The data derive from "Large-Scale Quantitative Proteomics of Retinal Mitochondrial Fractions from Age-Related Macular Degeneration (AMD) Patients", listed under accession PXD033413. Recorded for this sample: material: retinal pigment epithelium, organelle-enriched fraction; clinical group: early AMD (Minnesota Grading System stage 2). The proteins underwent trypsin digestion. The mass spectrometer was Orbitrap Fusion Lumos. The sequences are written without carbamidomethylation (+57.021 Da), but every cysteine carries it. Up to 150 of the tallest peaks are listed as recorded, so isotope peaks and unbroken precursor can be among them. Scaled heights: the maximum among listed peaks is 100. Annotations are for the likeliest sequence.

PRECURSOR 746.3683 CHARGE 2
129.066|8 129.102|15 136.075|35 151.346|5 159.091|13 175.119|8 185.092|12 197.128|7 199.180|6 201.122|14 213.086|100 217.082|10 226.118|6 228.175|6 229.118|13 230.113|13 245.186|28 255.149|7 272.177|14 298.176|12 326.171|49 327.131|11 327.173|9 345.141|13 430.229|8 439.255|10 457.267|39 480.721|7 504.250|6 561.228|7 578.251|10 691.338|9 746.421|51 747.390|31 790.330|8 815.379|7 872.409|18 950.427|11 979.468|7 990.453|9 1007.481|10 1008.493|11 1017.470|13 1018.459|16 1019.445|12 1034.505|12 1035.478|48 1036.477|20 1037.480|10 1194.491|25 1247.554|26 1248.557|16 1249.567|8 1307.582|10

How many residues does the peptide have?
14 residues long.

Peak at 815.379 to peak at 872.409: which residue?
They sit 57.030 apart, and that matches glycine (G) (residue mass 57.021).

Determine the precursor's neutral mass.
M = (m/z − 1.00728) × 2 = 1490.722 Da.

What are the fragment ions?
245.186 (y2) | 457.267 (y4) | 1034.505 (y9) | 129.066 (b2) | 230.113 (b3) | 345.141 (b4) | 815.379 (b8) | 872.409 (b9) | 1035.478 (b10) | 1247.554 (b12) | 439.255 (y4-H2O) | 327.131 (b4-H2O) | 1017.470 (b10-H2O) | 1018.459 (b10-NH3) | 1007.481 (a10) | 326.171 (int PDL) | 136.075 (immonium Y) | 327.173 (int PDL iso1) | 1008.493 (a10 iso1) | 1036.477 (b10 iso1) | 1037.480 (b10 iso2) | 1248.557 (b12 iso1) | 1249.567 (b12 iso2)

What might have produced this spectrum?
1. GATDIDKNGYPDLI (99%)

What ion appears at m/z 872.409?
At m/z 872.409: b9, corresponding to the first 9 residues (GATDIDKNG), charge 1+.

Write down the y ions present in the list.
y2, y4 and y9.